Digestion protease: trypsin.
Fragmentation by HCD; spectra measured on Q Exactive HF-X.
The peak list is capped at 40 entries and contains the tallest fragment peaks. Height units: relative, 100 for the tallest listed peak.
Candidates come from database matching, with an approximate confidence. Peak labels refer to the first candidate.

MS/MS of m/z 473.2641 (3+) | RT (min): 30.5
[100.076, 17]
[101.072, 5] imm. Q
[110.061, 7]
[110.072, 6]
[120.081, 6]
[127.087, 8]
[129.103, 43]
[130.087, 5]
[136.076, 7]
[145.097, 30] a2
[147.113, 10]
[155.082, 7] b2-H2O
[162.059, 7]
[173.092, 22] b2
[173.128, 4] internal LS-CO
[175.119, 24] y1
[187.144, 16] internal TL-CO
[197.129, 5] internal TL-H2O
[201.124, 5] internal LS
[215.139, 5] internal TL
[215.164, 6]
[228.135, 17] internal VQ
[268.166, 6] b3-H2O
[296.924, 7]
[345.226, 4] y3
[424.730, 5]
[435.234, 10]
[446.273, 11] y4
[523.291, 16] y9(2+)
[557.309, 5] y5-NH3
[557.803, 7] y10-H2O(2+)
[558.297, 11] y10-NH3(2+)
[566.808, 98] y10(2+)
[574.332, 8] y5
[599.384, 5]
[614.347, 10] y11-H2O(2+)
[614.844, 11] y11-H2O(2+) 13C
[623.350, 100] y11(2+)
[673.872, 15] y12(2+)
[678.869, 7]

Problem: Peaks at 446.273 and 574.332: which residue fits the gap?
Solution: The observed gap, 128.059, agrees with the residue mass of glutamine (Q), 128.059.

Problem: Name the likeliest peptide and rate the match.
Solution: {"ATLSSREVQTAVR": 0.99}